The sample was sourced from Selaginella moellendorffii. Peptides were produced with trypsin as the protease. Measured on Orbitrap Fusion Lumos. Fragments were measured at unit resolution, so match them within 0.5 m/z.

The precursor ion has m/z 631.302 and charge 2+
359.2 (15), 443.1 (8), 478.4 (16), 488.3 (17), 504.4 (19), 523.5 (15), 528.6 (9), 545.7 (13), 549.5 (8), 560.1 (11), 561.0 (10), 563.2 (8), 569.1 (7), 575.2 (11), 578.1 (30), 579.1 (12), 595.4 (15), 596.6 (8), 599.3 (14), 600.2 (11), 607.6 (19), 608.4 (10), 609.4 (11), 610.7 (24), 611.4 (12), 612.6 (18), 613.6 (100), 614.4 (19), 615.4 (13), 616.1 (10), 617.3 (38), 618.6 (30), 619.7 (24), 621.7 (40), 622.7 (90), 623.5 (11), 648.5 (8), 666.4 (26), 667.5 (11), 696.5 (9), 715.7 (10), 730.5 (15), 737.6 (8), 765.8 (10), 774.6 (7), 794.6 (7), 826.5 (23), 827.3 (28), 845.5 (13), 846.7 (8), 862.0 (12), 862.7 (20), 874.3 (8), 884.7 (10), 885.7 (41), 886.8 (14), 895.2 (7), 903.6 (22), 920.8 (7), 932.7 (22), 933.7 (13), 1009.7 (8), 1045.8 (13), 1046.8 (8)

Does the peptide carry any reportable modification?
Negative.

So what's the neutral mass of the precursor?
In daltons, 1260.589, from (m/z − 1.00728) × 2.

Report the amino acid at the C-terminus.
Arginine, written R.

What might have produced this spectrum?
1) SELSDIEEPSR 99%

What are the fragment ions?
622.7 → precursor-H2O++
617.3 → y5
932.7 → y8
488.3 → y4
523.5 → y9++
359.2 → y3
730.5 → y6
845.5 → y7
933.7 → y8 isotope
846.7 → y7 isotope
774.6 → b7

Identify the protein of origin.
MRH domain-containing protein (SELMODRAFT_162920, D8TCB9), residues 122 to 132 (not unique: other genes encoding it, 1).

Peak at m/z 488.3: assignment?
Identity of m/z 488.3: y4 - the last 4 residues (EPSR), charge 1+.

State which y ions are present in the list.
y3, y4, y5, y6, y7, y8 and y9.